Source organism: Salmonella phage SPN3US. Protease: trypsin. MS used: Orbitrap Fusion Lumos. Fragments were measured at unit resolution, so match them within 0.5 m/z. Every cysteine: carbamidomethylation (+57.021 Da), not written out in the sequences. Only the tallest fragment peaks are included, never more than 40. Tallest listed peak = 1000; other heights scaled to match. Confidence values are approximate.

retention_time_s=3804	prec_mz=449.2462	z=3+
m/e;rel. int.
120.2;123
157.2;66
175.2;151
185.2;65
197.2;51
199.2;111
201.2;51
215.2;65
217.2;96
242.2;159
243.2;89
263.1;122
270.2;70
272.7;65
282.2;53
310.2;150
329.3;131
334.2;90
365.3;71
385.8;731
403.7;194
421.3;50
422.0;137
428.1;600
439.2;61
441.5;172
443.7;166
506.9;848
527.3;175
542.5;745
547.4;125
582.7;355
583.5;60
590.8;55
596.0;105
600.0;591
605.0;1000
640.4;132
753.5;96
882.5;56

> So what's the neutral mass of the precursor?
Result 1344.717 Da; calc: (m/z − 1.00728) × 3.

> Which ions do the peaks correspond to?
175.2: y1
272.7: y4++
329.3: y5++
385.8: y6++
506.9: y8++
542.5: y9++
600.0: y10++
263.1: b2
334.2: b3
157.2: y1-H2O
527.3: y4-NH3
640.4: y5-NH3
753.5: y6-NH3
882.5: y7-NH3
441.5: y7-H2O++
590.8: y10-H2O++
120.2: a1
443.7: prec-H2O+++

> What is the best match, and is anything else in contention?
M[+15.9949]DALELLVNRR
ID confidence: 99%
Other candidates: nothing close

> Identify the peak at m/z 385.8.
The peak at m/z 385.8 comes from y6++, that is, the last 6 residues (LLVNRR), charge 2+.

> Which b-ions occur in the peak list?
b2 and b3.

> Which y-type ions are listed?
y1, y4, y5, y6, y8, y9 and y10.